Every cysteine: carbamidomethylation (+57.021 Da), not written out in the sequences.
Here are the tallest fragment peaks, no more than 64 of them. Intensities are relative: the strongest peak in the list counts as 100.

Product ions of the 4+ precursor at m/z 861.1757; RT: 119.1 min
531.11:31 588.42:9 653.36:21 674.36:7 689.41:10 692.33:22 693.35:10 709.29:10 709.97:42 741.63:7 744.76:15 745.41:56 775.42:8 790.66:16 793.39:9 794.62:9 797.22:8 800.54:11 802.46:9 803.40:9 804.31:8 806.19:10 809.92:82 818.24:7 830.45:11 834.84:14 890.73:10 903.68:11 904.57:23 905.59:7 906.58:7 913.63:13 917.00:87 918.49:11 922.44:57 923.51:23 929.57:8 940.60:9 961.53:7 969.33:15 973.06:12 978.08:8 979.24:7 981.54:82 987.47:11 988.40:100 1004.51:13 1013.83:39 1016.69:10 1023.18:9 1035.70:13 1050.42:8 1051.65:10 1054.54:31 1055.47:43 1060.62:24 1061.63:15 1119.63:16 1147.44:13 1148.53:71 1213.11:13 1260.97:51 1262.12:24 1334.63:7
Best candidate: DKYEGVTEPEGEFELTEAIEDGPRPFKVFL
Confidence: 99%
Competing matches: -
Modifications: none
Elemental formula: C157H233N35O52
Calculated mass: 3440.6664 Da
Precursor error: +2.1 ppm
Cleavages seen: 12 of 29
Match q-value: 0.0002
Neutral mass: 3440.674 Da
Order not fixed by the main ion series: D1-V6, P9-E10, G11-E12, F13-E14, L15-T16, A18-E20, G22-P25, F26-V28, F29-L30
Peak annotations:
531.11 31 y9^2
588.42 9 y10^2
653.36 21 y5
674.36 7 b6-H2O
689.41 10 ?
692.33 22 b6
693.35 10 b6 13C
709.29 10 ?
709.97 42 ?
741.63 7 ?
744.76 15 ?
745.41 56 y13^2
775.42 8 b7-H2O
790.66 16 ?
793.39 9 b7
794.62 9 ?
797.22 8 ?
800.54 11 ?
802.46 9 ?
803.40 9 ?
804.31 8 ?
806.19 10 ?
809.92 82 y14^2
818.24 7 ?
830.45 11 ?
834.84 14 ?
890.73 10 ?
903.68 11 ?
904.57 23 ?
905.59 7 ?
906.58 7 ?
913.63 13 ?
917.00 87 y16^2
918.49 11 ?
922.44 57 b8
923.51 23 b8 13C
929.57 8 ?
940.60 9 ?
961.53 7 ?
969.33 15 ?
973.06 12 ?
978.08 8 ?
979.24 7 ?
981.54 82 ?
987.47 11 ?
988.40 100 ?
1004.51 13 ?
1013.83 39 ?
1016.69 10 ?
1023.18 9 ?
1035.70 13 ?
1050.42 8 ?
1051.65 10 ?
1054.54 31 y18^2
1055.47 43 b28^3
1060.62 24 y9
1061.63 15 y9 13C
1119.63 16 ?
1147.44 13 ?
1148.53 71 b10
1213.11 13 ?
1260.97 51 y22^2
1262.12 24 ?
1334.63 7 b12

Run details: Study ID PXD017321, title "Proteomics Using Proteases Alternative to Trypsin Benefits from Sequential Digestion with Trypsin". Organism of origin: Schizosaccharomyces pombe OY26. The sample: strain: oy26; material: whole cell lysate; extract: in-gel digest with AspN. Digestion: Asp-N. Peptides were fragmented with CID and the spectra were recorded on LTQ Orbitrap Elite. Expect fragment mass errors of up to 0.5 m/z.